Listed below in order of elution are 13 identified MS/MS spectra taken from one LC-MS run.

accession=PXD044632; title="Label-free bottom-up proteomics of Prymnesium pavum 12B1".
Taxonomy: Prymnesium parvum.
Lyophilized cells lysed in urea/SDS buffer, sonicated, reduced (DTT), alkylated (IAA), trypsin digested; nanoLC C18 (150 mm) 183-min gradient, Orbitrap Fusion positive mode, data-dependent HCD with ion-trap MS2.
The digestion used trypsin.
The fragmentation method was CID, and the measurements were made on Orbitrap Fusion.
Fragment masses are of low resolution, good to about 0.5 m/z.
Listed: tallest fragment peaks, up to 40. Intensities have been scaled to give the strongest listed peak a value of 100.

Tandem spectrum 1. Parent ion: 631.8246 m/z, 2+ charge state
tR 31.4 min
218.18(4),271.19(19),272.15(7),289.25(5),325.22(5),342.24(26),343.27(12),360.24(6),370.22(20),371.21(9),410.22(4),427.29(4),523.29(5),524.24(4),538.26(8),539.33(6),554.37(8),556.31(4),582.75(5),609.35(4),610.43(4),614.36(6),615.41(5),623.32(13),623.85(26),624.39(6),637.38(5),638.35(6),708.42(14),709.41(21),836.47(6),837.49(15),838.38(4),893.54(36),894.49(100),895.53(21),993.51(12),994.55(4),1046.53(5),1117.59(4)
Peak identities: 218.18 = y2, 271.19 = b3, 289.25 = y3, 342.24 = a4 or y4-H2O, 360.24 = y4, 370.22 = b4, 410.22 = b5-NH3, 427.29 = b5, 523.29 = y5, 538.26 = b6-NH3, 609.35 = b7-NH3, 637.38 = y6, 708.42 = y7, 836.47 = y8, 893.54 = y9
ID: VGNVGQANYAAAK
Est. probability: 99%
Also possible: nothing close
Modifications: none; Share of listed intensity explained: 35%

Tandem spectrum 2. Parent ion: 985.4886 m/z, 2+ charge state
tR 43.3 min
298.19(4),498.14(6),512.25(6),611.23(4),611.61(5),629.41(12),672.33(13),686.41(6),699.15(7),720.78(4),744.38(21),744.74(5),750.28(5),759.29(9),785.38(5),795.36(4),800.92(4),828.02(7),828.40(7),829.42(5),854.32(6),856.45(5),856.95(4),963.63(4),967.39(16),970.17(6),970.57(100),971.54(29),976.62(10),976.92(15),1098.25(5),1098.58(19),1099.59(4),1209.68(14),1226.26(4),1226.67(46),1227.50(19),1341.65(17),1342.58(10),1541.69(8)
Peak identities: 298.19 = b3-H2O, 512.25 = b5-H2O, 611.23 = b6-H2O, 629.41 = b6, 672.33 = y6, 720.78 = y13++, 744.38 = b7, 759.29 = y7, 828.02 = y15++, 854.32 = b8-H2O, 856.45 = y8-NH3, 970.57 = y9, 971.54 = y9 M+1, 976.62 = precursor-H2O++, 1098.58 = y10, 1099.59 = y10 M+1, 1209.68 = y11-NH3, 1226.67 = y11, 1227.50 = y11 M+1, 1341.65 = y12, 1342.58 = y12 M+1, 1541.69 = y14
ID: VTDITVDQKPNSPAEEAR
Est. probability: 99%
Also possible: nothing close
Modifications: none; Share of listed intensity explained: 76%

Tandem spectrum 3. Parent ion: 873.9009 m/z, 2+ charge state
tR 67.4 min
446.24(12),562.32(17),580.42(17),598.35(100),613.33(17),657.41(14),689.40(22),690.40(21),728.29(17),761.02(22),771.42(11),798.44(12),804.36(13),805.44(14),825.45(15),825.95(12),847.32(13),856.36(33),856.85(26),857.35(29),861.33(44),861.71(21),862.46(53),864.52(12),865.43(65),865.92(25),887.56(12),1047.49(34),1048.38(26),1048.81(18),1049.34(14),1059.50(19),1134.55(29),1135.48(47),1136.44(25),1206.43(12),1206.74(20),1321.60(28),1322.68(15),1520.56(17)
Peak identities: 446.24 = y4, 613.33 = b6, 689.40 = y7, 804.36 = y8, 861.33 = y9, 1047.49 = y10, 1048.38 = y10 M+1, 1134.55 = y11
ID: VQQADASWGDGADSLAR
Est. probability: 90%
Also possible: nothing close
Modifications: none; Share of listed intensity explained: 20%

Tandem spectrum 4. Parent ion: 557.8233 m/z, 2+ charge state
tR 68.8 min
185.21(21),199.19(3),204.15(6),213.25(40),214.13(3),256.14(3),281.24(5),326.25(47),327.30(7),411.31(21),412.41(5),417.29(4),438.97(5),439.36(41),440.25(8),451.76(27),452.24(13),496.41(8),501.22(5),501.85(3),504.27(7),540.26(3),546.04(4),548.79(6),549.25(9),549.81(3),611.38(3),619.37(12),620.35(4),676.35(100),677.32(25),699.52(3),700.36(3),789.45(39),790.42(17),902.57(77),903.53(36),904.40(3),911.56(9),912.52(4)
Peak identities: 185.21 = a2, 204.15 = y2, 213.25 = b2, 326.25 = b3, 411.31 = a4, 417.29 = y4, 439.36 = b4, 440.25 = b4 M+1, 451.76 = y9++, 496.41 = b5, 504.27 = y5, 548.79 = precursor-H2O++, 611.38 = b6, 619.37 = y6, 620.35 = y6 M+1, 676.35 = y7, 677.32 = y7 M+1, 789.45 = y8, 790.42 = y8 M+1, 902.57 = y9, 903.53 = y9 M+1, 911.56 = b9, 912.52 = b9 M+1
ID: LVLLGDSNVGK
Est. probability: 99%
Also possible: nothing close
Modifications: none; Share of listed intensity explained: 88%

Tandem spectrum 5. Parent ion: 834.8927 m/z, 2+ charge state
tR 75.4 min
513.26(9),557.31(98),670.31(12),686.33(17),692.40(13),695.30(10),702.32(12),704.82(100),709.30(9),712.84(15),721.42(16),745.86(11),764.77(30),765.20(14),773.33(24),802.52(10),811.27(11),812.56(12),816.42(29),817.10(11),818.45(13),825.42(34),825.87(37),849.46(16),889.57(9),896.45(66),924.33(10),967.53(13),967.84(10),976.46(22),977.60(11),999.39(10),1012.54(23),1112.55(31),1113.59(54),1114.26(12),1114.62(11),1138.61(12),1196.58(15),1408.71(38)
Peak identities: 557.31 = y5, 670.31 = y6, 702.32 = b7, 704.82 = y14++, 773.33 = b8, 825.87 = precursor-H2O++, 896.45 = y8, 967.53 = y9, 999.39 = b10, 1112.55 = b11, 1196.58 = y12, 1408.71 = y14
ID: M[Oxidation]LPDGGDAPELPEGVR
Est. probability: 90%
Also possible: nothing close
Modifications: oxidation on M1; Share of listed intensity explained: 50%

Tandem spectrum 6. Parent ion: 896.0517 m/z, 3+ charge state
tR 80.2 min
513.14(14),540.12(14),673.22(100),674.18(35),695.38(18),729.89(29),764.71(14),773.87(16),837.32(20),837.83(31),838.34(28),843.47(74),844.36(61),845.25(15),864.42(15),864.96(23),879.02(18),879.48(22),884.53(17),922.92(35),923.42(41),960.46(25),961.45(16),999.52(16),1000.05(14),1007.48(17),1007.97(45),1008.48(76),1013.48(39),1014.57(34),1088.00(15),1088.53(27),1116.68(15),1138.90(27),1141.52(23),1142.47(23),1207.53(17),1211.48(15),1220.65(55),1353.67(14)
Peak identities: 513.14 = y4, 673.22 = y5, 674.18 = y5 M+1, 837.83 = b16++, 843.47 = y7, 922.92 = b18++, 960.46 = b10, 961.45 = b10 M+1, 1007.97 = b20++, 1013.48 = y9, 1141.52 = y10, 1207.53 = b12
ID: AADAQC[Carbamidomethyl]GTNASC[Carbamidomethyl]KPIQGLGIC[Carbamidomethyl]TYDD
Est. probability: 90%
Also possible: nothing close
Modifications: carbamidomethylation on C6, carbamidomethylation on C12 and carbamidomethylation on C21; Share of listed intensity explained: 39%

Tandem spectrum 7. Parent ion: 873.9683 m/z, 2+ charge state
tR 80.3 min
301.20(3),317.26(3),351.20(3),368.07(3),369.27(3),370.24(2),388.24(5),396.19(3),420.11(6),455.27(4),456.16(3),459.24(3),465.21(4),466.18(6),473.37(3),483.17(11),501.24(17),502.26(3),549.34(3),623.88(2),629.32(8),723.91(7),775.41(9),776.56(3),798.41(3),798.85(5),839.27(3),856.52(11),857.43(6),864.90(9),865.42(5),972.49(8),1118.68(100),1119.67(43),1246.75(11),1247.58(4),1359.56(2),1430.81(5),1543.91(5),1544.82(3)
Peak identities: 301.20 = b4, 317.26 = y3, 459.24 = y5, 473.37 = a6, 483.17 = b6-H2O, 501.24 = b6, 502.26 = b6 M+1, 623.88 = y13++, 629.32 = b7, 723.91 = y15++, 775.41 = y9, 776.56 = y9 M+1, 856.52 = y10-H2O or b9-NH3, 864.90 = precursor-H2O++, 972.49 = b10, 1118.68 = y12, 1119.67 = y12 M+1, 1246.75 = y13, 1247.58 = y13 M+1, 1430.81 = b16
ID: GGADSLKPFVGSTAAALGK
Est. probability: 99%
Also possible: nothing close
Modifications: none; Share of listed intensity explained: 77%

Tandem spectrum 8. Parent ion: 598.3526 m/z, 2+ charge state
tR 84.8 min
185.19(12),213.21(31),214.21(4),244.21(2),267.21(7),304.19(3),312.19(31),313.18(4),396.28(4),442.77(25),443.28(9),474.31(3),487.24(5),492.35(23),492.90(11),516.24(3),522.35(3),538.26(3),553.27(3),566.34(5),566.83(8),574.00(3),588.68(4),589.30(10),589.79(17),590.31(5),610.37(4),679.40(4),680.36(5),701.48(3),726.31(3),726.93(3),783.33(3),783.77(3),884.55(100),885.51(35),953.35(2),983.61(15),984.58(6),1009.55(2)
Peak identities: 185.19 = a2, 213.21 = b2, 304.19 = y2, 312.19 = b3, 442.77 = y8++, 474.31 = y4, 492.35 = y9++, 522.35 = b5, 589.30 = precursor-H2O++, 884.55 = y8, 885.51 = y8 M+1, 983.61 = y9, 984.58 = y9 M+1
ID: LVVPLAEVAER
Est. probability: 99%
Also possible: nothing close
Modifications: none; Share of listed intensity explained: 70%

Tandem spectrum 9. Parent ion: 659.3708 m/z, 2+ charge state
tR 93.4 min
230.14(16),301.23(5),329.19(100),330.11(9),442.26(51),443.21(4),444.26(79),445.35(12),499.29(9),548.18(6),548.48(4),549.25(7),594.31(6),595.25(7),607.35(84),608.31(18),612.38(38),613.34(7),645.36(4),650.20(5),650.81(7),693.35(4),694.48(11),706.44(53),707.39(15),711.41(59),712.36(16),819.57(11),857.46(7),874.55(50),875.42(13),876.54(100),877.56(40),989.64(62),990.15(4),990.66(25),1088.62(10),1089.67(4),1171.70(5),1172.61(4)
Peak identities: 230.14 = b2, 301.23 = a3, 329.19 = b3, 442.26 = b4, 443.21 = b4 M+1, 444.26 = y4, 445.35 = y4 M+1, 499.29 = b5, 594.31 = b6-H2O, 595.25 = b6-NH3, 607.35 = y5, 608.31 = y5 M+1, 612.38 = b6, 613.34 = b6 M+1, 693.35 = b7-H2O, 694.48 = b7-NH3, 706.44 = y6, 707.39 = y6 M+1, 711.41 = b7, 712.36 = b7 M+1, 819.57 = y7, 857.46 = b8-NH3, 874.55 = b8, 875.42 = b8 M+1, 876.54 = y8, 877.56 = y8 M+1, 989.64 = y9, 1088.62 = y10, 1089.67 = y10 M+1, 1171.70 = b11, 1172.61 = b11 M+1
ID: NDVIGLVYPSIK
Est. probability: 99%
Also possible: nothing close
Modifications: none; Share of listed intensity explained: 93%

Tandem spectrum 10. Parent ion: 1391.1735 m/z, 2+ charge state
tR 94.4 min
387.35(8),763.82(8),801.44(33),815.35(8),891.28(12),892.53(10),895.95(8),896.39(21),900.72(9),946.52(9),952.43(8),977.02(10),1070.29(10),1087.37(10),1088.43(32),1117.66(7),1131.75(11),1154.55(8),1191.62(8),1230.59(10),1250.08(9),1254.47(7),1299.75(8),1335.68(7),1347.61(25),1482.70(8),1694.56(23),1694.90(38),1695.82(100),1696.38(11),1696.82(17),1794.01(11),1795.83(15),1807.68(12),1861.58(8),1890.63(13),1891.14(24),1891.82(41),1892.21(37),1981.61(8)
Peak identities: 801.44 = y8, 891.28 = b8, 900.72 = y9, 1070.29 = b10-NH3, 1087.37 = b10, 1299.75 = b12, 1482.70 = y14, 1694.90 = y16, 1794.01 = y17, 1891.14 = y18
ID: VSAQYVDQPVPDC[Carbamidomethyl]FTSSVTVQGGALR
Est. probability: 90%
Also possible: nothing close
Modifications: carbamidomethylation on C13; Share of listed intensity explained: 25%

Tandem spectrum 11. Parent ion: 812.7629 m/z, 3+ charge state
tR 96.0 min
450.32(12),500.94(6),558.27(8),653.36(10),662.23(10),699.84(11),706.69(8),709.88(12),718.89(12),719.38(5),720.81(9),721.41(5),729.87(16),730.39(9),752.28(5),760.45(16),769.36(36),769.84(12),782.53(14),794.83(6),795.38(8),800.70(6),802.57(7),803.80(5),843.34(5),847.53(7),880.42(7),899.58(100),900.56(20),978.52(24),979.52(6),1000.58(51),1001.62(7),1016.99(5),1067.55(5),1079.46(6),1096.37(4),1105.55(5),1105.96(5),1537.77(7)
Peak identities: 450.32 = y8++, 500.94 = y9++, 653.36 = b11-H2O++, 662.23 = b11++, 709.88 = b12-H2O++, 718.89 = b12++, 729.87 = y13++, 760.45 = b13-H2O++, 769.36 = b13++, 795.38 = y14++, 802.57 = y7, 847.53 = b7, 899.58 = y8, 900.56 = y8 M+1, 978.52 = b8, 979.52 = b8 M+1, 1000.58 = y9, 1001.62 = y9 M+1, 1105.55 = y19++, 1537.77 = b13
ID: LLVDKYDMPM[Oxidation]TLTPSQSIVLR
Est. probability: 90%
Also possible: nothing close
Modifications: oxidation on M10; Share of listed intensity explained: 73%

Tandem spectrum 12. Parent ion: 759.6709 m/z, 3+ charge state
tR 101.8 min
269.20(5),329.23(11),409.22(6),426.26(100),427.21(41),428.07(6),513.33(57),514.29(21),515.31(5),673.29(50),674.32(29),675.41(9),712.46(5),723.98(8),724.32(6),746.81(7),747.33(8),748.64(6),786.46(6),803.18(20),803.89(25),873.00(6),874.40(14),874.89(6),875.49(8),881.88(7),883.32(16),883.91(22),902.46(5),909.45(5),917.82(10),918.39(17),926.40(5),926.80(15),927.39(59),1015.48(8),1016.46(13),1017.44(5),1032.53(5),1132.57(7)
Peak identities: 269.20 = b2, 329.23 = y3, 409.22 = y4-NH3, 426.26 = y4, 513.33 = y5, 514.29 = y5 M+1, 673.29 = y6, 674.32 = y6 M+1, 746.81 = b12++, 786.46 = y7, 803.18 = b13++, 874.40 = b7, 881.88 = y15-H2O++, 883.32 = b14++ or y8-H2O, 917.82 = b15-H2O++ or b15-NH3++, 926.80 = b15++, 1015.48 = y9
ID: MHIDTLYDC[Carbamidomethyl]LNDLC[Carbamidomethyl]SPPGR
Est. probability: 90%
Also possible: nothing close
Modifications: carbamidomethylation on C9 and carbamidomethylation on C14; Share of listed intensity explained: 58%

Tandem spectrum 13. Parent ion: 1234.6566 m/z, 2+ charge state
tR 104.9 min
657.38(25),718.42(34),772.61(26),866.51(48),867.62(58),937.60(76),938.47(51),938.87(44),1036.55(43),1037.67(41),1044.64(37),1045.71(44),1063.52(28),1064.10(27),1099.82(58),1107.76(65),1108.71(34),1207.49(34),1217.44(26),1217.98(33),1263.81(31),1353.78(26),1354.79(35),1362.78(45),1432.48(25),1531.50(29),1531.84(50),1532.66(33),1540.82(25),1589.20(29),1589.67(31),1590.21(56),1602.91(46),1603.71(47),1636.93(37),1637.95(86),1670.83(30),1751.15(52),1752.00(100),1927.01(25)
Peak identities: 718.42 = b6, 866.51 = y10, 937.60 = y11, 938.47 = y11 M+1, 1036.55 = y12, 1044.64 = b9, 1063.52 = y22++, 1107.76 = y13, 1108.71 = y13 M+1, 1353.78 = y15, 1531.84 = b14, 1532.66 = b14 M+1, 1602.91 = b15, 1636.93 = y18, 1751.15 = y19, 1927.01 = b19
ID: VKDFLDNPDAFVAVAGPAVVAAPGK
Est. probability: 90%
Also possible: nothing close
Modifications: none; Share of listed intensity explained: 41%